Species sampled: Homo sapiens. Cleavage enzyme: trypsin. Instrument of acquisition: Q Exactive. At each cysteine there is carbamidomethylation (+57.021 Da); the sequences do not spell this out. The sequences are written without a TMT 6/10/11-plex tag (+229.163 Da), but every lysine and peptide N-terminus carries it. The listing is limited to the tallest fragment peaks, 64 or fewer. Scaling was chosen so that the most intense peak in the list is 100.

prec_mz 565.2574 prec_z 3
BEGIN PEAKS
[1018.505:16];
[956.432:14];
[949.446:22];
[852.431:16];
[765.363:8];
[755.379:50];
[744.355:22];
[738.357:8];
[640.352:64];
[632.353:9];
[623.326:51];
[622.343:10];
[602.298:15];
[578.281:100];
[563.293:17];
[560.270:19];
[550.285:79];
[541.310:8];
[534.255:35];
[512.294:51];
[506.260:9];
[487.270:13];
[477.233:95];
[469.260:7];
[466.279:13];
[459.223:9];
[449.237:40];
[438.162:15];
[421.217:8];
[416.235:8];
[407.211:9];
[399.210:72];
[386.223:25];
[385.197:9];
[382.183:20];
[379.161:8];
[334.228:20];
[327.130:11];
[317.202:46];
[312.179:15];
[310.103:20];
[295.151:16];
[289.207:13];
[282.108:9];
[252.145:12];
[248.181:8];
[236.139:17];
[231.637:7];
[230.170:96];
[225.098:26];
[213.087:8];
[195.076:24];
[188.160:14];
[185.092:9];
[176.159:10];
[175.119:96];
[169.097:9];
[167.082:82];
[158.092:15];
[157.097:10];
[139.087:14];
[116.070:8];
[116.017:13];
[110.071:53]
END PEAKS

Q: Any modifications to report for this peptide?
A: Yes. The peptide carries the following: phosphorylation on S5.

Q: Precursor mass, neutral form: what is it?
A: 1692.750 Da, calculated as (m/z − 1.00728) × 3.

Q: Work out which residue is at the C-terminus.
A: That is arginine (R).

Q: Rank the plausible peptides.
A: SCTPS(+79.97)PDQISHR - 95%; else SCT(+79.97)PSPDQISHR - 5%
The peaks do not settle the modification site.

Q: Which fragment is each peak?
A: b3 = 578.281, whole tag = 230.170, y1 = 175.119, b2 = 477.233, a3 = 550.285, y3 = 399.210, y5 = 640.352, immonium H = 110.071, y5-NH3 = 623.326, y4 = 512.294, y6 = 755.379, b1 = 317.202, a2 = 449.237, internal SH = 225.098, b5-H3PO4 = 744.355, y3-NH3 = 382.183, b3-H2O = 560.270, y2-NH3 = 295.151, y7 = 852.431, y9-H3PO4 = 1018.505, y2 = 312.179, y1-NH3 = 158.092, b7-H3PO4 = 956.432, a1 = 289.207, y5-H2O = 622.343, b2-H2O = 459.223, internal PD-CO = 185.092, internal PD = 213.087, y6-NH3 = 738.357

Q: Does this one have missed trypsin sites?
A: No.

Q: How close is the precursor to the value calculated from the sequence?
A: We calculate m/z 565.2571, so the error is +0.6 ppm.

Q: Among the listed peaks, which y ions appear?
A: y1, y2, y3, y4, y5, y6 and y7.